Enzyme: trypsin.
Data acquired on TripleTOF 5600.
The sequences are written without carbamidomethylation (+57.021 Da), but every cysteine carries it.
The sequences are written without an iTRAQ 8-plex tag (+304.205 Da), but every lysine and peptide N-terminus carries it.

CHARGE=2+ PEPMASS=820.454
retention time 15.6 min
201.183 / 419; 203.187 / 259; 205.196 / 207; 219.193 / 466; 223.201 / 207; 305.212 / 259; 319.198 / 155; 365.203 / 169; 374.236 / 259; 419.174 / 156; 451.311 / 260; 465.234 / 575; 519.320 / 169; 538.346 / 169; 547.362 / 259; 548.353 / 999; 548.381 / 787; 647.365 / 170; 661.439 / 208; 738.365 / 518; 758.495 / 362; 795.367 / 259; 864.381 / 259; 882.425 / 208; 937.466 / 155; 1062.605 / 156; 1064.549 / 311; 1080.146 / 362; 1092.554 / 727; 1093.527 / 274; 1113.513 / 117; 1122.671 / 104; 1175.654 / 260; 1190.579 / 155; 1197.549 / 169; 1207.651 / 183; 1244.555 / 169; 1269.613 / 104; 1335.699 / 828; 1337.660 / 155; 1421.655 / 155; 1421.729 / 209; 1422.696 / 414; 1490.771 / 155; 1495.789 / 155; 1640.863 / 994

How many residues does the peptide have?
The peptide has 9 residues.

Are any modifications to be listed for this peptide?
No, none to report.

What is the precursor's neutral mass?
With 1.00728 as the proton mass, (m/z − 1.00728) × 2 = 1638.893 Da.

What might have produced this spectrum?
1) CLCGSPLPK (99%)

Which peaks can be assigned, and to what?
m/z 305.212: intact tag
m/z 451.311: y1
m/z 465.234: b1
m/z 548.381: y2
m/z 661.439: y3
m/z 738.365: b3
m/z 758.495: y4
m/z 795.367: b4
m/z 864.381: b5-H2O
m/z 882.425: b5
m/z 1062.605: y7
m/z 1064.549: a7
m/z 1092.554: b7
m/z 1175.654: y8

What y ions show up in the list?
y1, y2, y3, y4, y7 and y8.

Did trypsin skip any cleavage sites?
It has none.

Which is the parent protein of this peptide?
Leucine-rich repeat-containing N-terminal plant-type domain-containing protein (Ahy_A06g026677, A0A445CLA4), residues 324 to 332.

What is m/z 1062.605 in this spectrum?
Assignment for m/z 1062.605: y7, i.e. the last 7 residues (CGSPLPK), charge 1+.